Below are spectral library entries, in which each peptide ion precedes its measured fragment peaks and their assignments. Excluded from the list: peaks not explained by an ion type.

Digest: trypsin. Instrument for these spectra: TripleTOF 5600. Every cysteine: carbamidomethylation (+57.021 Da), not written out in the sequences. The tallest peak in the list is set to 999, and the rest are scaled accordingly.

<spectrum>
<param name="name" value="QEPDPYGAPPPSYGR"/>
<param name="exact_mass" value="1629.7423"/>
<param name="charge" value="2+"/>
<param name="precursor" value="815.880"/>
<mz>213.086 230.114 232.144 240.101 258.109 318.144 452.185 470.186 530.228 579.284 581.295 601.263 676.341 687.330 713.269 756.380 770.296 773.395 806.876 841.342 844.436 858.368 901.454 1064.533 1161.575 1373.652</mz>
<rel>95 27 27 61 75 76 61 34 27 38 88 129 136 199 61 54 58 999 150 61 66 150 309 48 438 225</rel>
<assignment>"internal-PD" "a(2)" "y(2)" "b(2)-H2O" "b(2)" "internal-PYG" "b(4)-H2O" "b(4)" "internal-PDPYG" "y(5)" "y(11) 2+" "internal-PDPYGA" "y(6)" "y(13) 2+" "b(6)-NH3" "y(7)-NH3" "b(7)-NH3" "y(7)" "p-H2O 2+" "b(8)-NH3" "y(8)" "b(8)" "y(9)" "y(10)" "y(11)" "y(13)"</assignment>
</spectrum>
Reliability: confident

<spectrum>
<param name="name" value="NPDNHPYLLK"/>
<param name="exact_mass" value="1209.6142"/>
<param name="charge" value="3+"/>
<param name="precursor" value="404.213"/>
<mz>110.073 129.103 130.086 147.113 260.198 310.103 327.132 373.284 536.342 633.398</mz>
<rel>999 442 371 260 394 144 145 269 323 355</rel>
<assignment>"imm. H" "y(1)-H2O" "y(1)-NH3" "y(1)" "y(2)" "b(3)-NH3" "b(3)" "y(3)" "y(4)" "y(5)"</assignment>
</spectrum>
Reliability: confident

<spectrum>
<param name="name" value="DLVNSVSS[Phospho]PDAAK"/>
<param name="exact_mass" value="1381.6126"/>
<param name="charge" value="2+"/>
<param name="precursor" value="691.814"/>
<mz>201.124 229.116 284.122 328.188 387.194 501.265 657.320 668.259 683.293 715.350 755.297 756.398 854.365 941.406 957.460 1037.434 1038.417 1055.442 1154.508</mz>
<rel>999 676 383 380 190 771 478 428 285 190 714 333 588 493 380 145 241 909 95</rel>
<assignment>"a(2)" "b(2)" "internal-PDA" "b(3)" "y(4)-NH3" "y(5)" "y(7)-H3PO4" "y(6)" "p-NH3 2+" "b(7)" "y(7)" "y(8)-H3PO4" "y(8)" "y(9)" "y(10)-H3PO4" "y(10)-H2O" "y(10)-NH3" "y(10)" "y(11)"</assignment>
</spectrum>
Reliability: fairly confident

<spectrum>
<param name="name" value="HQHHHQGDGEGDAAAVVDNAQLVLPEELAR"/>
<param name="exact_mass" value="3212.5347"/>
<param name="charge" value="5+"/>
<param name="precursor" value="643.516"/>
<mz>175.120 199.107 227.101 230.077 249.100 266.125 275.128 301.117 313.187 314.146 329.146 342.216 356.148 357.693 359.240 385.172 400.185 403.185 429.172 445.848 469.232 471.260 488.283 540.253 617.326 677.297 694.771 697.355 714.378 783.933 805.362 827.462 926.528 1039.615 1163.482 1317.498 1335.528 1406.553 1477.599 1548.641 1647.704 2174.946 2288.033</mz>
<rel>42 34 73 48 83 101 41 75 39 31 49 38 114 116 48 41 48 39 38 28 31 42 97 55 127 79 26 60 999 28 37 442 292 100 51 45 207 212 267 360 121 34 55</rel>
<assignment>"y(1)" "internal-PE-CO" "internal-PE" "internal-DN" "b(2)-NH3" "b(2)" "internal-HH" "internal-QGD" "internal-AQL" "internal-NAQ" "internal-VDN" "y(3)-NH3" "internal-PEE" "y(6) 2+" "y(3)" "b(3)-H2O" "internal-VDNA" "b(3)" "internal-DNAQ" "b(12) 3+" "internal-LPEE" "y(4)-NH3" "y(4)" "b(4)" "y(5)" "b(5)" "b(13)-H2O 2+" "y(6)-NH3" "y(6)" "y(14) 2+" "b(6)" "y(7)" "y(8)" "y(9)" "b(10)" "b(12)-H2O" "b(12)" "b(13)" "b(14)" "b(15)" "b(16)" "b(21)" "b(22)"</assignment>
</spectrum>
Reliability: confident

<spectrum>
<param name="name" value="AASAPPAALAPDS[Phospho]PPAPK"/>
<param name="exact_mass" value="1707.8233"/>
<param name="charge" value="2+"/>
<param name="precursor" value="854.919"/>
<mz>129.103 212.100 230.118 240.135 244.163 266.151 283.145 301.152 337.189 380.195 398.204 509.309 521.305 566.288 637.338 655.853 676.315 704.846 732.404 790.409 803.446 821.461 861.450 888.372 959.432 974.520 1143.533 1213.652 1214.582 1310.694 1311.630 1465.680</mz>
<rel>20 92 20 44 51 41 204 41 105 20 78 282 82 31 85 119 31 999 65 109 55 167 61 181 153 51 61 51 51 133 193 44</rel>
<assignment>"y(1)-H2O" "b(3)-H2O" "b(3)" "internal-PAA" "y(2)" "internal-APP" "b(4)-H2O" "b(4)" "internal-APPA" "b(5)-H2O" "b(5)" "y(5)" "internal-PPAALA" "b(7)" "b(8)" "y(14)-H3PO4 2+" "y(6)" "y(14) 2+" "b(9)-H2O" "y(8)-H3PO4" "b(10)-H2O" "b(10)" "y(9)-H3PO4" "y(8)" "y(9)" "y(10)-H3PO4" "y(11)" "y(13)-H3PO4" "y(12)" "y(14)-H3PO4" "y(13)" "b(16)"</assignment>
</spectrum>
Reliability: confident

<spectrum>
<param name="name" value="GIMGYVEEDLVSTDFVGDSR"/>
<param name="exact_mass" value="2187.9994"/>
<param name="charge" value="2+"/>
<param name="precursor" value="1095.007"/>
<mz>262.149 359.172 377.181 434.199 494.244 522.234 533.261 621.307 680.337 750.346 795.364 879.396 896.416 983.442 994.418 1009.964 1082.505 1086.001 1089.495 1107.501 1178.564 1188.556 1195.598 1206.568 1293.609 1310.621 1376.621 1421.638 1439.656 1509.677 1550.719 1568.715 1656.725 1667.760 1737.786 1755.818 1812.853 1887.883 1927.852</mz>
<rel>124 35 21 180 83 75 37 95 138 45 163 47 176 999 93 21 296 100 27 155 21 37 157 394 47 173 21 25 129 53 39 403 30 174 17 179 37 52 49</rel>
<assignment>"y(2)" "b(4)" "y(3)" "y(4)" "a(5)" "b(5)" "y(5)" "b(6)" "y(6)" "b(7)" "y(7)" "b(8)" "y(8)" "y(9)" "b(9)" "y(18) 2+" "y(10)" "p-H2O 2+" "b(10)-H2O" "b(10)" "y(11)-NH3" "b(11)-H2O" "y(11)" "b(11)" "b(12)" "y(12)" "b(13)-H2O" "y(13)-H2O" "y(13)" "b(14)" "y(14)-H2O" "y(14)" "b(15)" "y(15)" "b(16)-H2O" "b(16)" "b(17)" "y(17)" "b(18)"</assignment>
</spectrum>
Reliability: confident